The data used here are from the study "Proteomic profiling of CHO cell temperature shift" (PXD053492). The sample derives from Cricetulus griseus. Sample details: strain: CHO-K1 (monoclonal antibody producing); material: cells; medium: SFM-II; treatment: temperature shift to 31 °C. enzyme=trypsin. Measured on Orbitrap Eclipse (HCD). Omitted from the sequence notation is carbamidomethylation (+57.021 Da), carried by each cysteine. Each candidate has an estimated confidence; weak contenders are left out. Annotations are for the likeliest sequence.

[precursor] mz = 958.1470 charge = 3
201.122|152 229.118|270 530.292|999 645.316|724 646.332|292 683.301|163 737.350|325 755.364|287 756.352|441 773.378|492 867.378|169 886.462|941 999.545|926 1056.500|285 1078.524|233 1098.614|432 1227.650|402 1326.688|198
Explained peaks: 201.122 = int. EV-CO, 229.118 = int. EV, 530.292 = y(5)+, 645.316 = y(6)+, 737.350 = b(6)-H2O+, 755.364 = b(6)+, 756.352 = y(7)-NH3+, 773.378 = y(7)+, 886.462 = y(8)+, 999.545 = y(9)+, 1056.500 = b(9)-H2O+, 1098.614 = y(10)+, 1227.650 = y(11)+
Putative peptide: TTYFEIFTAGAGTGEVEVIIQDPTGQK
Confidence: 0.90
Modifications: none | Calculated monoisotopic mass: 2871.4178 Da | Mass error: +0.5 ppm | Explained intensity: 86% | Bonds covered: 8 of 26 | Observed mass: 2871.419 Da